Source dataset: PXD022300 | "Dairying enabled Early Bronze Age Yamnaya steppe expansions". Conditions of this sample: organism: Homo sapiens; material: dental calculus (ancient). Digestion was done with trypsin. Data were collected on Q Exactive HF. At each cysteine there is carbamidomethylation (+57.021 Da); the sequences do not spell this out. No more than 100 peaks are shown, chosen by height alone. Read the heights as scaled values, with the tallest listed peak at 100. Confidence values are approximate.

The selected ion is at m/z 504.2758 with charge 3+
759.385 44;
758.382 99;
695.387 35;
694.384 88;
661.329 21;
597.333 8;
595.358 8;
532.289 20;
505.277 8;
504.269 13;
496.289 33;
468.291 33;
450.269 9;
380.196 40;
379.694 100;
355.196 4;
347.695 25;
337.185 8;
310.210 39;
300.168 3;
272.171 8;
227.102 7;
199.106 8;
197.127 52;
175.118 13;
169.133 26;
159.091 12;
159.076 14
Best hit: SAPVIWVPEM[Oxidation]LPR (almost certain, 99%)
PTMs: oxidation on M10 | Theoretical neutral mass: 1509.8014 Da | Intensity explained: 99% | Backbone bonds with an ion: 7 of 12 | Neutral mass: 1509.806 Da
Ion assignments: 379.69 -> y6 2+, 758.38 -> y6, 694.38 -> y6-CH4SO, 197.13 -> int. PV, 759.39 -> y6 13C, 380.20 -> y6 2+ 13C, 310.21 -> int. PVI, 695.39 -> y6-CH4SO 13C, 468.29 -> y4-CH4SO, 496.29 -> int. PVIW, 169.13 -> int. PV-CO, 347.70 -> y6-CH4SO 2+, 661.33 -> y5, 532.29 -> y4, 159.08 -> b2, 175.12 -> y1, 504.27 -> parent 3+, 159.09 -> Imm-W, 450.27 -> b5-H2O, 337.19 -> b4-H2O, 199.11 -> int. PE-CO, 272.17 -> y2, 597.33 -> y5-CH4SO, 595.36 -> int. PVIWV, 227.10 -> int. PE, 355.20 -> b4, 300.17 -> int. IW